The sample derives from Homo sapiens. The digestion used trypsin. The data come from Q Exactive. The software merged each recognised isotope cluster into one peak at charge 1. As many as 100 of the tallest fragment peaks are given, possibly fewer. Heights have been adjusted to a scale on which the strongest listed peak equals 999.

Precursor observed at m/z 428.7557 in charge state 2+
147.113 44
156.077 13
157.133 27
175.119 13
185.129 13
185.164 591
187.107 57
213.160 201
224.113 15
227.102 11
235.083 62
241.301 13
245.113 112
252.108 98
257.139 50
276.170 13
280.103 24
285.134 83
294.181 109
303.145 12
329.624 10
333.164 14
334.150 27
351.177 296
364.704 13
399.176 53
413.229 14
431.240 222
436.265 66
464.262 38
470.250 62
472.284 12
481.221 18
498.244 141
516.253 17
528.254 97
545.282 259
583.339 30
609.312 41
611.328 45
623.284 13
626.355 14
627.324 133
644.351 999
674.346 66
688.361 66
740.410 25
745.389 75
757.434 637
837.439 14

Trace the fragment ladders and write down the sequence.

Precursor at m/z 428.7557 and 2+, hence neutral mass 855.497 Da.

We read the y series from the C-terminus, starting from water plus a proton (19.018):
y1 147.113: +128.095 = K
y2 294.181: +147.068 = F
y3 431.240: +137.059 = H
y4 545.282: +114.042 = N
y5 644.351: +99.069 = V
y6 757.434: +113.083 = L/I
Taking the last y ion from MH+ leaves 99.07 = V

VLVNHFK, calculated mass 855.497 Da, is the peptide that was matched. The ladders do not distinguish L from I.

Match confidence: 99%
Ions assigned:
644.35  y5
757.43  y6
185.16  a2
351.18  int VNH
545.28  y4
431.24  y3
213.16  b2
498.24  int VNHF
627.32  y5-NH3
294.18  y2
252.11  int NH
528.25  y4-NH3
285.13  int HF
399.18  int NHF
257.14  int HF-CO
147.11  y1
464.26  int LVNH
740.41  y6-NH3
224.11  int NH-CO
413.23  y3-H2O
276.17  y2-H2O